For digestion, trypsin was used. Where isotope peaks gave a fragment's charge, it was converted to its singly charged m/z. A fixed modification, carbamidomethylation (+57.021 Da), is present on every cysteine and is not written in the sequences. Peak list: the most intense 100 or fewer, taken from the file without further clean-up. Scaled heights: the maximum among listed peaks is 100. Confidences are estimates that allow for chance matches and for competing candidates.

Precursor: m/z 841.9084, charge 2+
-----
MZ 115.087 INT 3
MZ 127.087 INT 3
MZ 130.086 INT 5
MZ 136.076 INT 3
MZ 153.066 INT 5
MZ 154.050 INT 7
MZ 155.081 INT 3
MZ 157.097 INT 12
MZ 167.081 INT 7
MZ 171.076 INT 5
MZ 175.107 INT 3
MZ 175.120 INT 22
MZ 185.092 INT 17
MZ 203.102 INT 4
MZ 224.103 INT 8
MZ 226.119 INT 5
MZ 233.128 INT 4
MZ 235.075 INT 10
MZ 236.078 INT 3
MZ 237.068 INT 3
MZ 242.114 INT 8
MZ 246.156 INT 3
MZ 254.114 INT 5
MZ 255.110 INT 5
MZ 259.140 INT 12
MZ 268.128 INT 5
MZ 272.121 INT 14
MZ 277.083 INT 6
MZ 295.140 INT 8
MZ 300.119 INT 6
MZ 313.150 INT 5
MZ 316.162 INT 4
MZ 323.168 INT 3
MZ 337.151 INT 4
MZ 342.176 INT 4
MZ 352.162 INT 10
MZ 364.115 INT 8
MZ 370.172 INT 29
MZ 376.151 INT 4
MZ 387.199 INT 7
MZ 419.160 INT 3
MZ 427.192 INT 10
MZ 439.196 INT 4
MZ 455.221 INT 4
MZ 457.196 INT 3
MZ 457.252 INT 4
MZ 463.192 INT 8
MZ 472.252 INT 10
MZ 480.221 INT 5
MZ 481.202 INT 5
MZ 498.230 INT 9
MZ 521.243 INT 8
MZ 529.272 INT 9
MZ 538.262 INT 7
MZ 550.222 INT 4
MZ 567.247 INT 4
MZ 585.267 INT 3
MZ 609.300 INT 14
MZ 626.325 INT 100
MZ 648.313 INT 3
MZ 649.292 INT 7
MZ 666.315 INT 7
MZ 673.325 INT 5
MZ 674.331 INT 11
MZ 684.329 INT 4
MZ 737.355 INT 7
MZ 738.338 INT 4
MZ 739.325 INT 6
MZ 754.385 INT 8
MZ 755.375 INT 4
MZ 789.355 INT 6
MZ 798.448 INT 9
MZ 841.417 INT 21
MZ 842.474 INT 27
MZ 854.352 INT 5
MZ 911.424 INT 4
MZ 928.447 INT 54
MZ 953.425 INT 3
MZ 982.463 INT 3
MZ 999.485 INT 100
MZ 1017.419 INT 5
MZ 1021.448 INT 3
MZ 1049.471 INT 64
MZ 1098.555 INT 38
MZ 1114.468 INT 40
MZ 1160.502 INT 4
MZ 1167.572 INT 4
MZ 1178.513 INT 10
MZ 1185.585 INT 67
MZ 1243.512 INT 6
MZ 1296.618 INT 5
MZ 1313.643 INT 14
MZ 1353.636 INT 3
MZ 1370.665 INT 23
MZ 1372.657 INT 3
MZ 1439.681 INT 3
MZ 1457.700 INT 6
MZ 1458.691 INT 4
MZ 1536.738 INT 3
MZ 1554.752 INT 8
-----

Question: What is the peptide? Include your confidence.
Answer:
  AGPSGQSVASSQPGPAER (99%)

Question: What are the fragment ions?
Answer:
y10 999.49
y6 626.33
y12 1185.59
y9 928.45
y11 1098.56
b5 370.17
y14 1370.67
y1 175.12
PS internal 185.09
y6-NH3 609.30
y13 1313.64
PS-CO internal 157.10
b5-H2O 352.16
y4 472.25
y5 529.27
b6 498.23
b4-H2O 295.14
GPS internal 242.11
GPS-H2O internal 224.10
y16 1554.75
y7 754.39
b9-H2O 737.36
PS-H2O internal 167.08
b8-H2O 666.32
y15 1457.70
b3 226.12
b4 313.15
b6-NH3 481.20
y13-NH3 1296.62
b6-H2O 480.22
b9 755.38
y12-H2O 1167.57
a5 342.18
y4-NH3 455.22
b11-H2O 911.42
b7-H2O 567.25
b8 684.33
b9-NH3 738.34
PGPA internal 323.17
y16-H2O 1536.74
y14-NH3 1353.64
y10-NH3 982.46
GP internal 155.08
b7 585.27
y15-H2O 1439.68
GP-CO internal 127.09

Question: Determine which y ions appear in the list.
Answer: y1, y4, y5, y6, y7, y9, y10, y11, y12, y13, y14, y15 and y16.

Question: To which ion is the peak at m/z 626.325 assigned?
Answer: You are looking at y6 at m/z 626.325, which corresponds to the last 6 residues (PGPAER), charge 1+.